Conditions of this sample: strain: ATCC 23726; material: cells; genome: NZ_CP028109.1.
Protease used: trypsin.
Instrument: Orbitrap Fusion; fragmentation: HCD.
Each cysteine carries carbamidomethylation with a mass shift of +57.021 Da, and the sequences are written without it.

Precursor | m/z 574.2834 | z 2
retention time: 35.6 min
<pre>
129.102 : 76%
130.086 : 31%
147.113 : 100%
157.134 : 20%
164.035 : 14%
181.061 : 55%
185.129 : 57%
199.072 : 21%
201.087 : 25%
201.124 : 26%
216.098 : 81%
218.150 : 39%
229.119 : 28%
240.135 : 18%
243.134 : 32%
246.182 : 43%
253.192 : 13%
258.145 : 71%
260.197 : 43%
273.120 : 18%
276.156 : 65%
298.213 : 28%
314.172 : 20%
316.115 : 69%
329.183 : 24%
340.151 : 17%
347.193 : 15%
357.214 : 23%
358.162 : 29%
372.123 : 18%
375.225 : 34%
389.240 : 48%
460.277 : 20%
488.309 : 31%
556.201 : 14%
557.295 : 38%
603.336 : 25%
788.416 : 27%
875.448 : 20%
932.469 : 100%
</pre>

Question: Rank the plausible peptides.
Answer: SQGSGQDLEVK (confident)

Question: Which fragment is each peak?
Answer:
y1-H2O 129.102
y1-NH3 130.086
y1 147.113
b2-NH3 199.072
b2 216.098
y2 246.182
b3 273.120
int DLE-H2O 340.151
y3-H2O 357.214
int DLE 358.162
y3 375.225
y4 488.309
y5 603.336
y7 788.416
y8 875.448
y9 932.469

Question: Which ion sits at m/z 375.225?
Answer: Identity of m/z 375.225: y3 - the last 3 residues (EVK), charge 1+.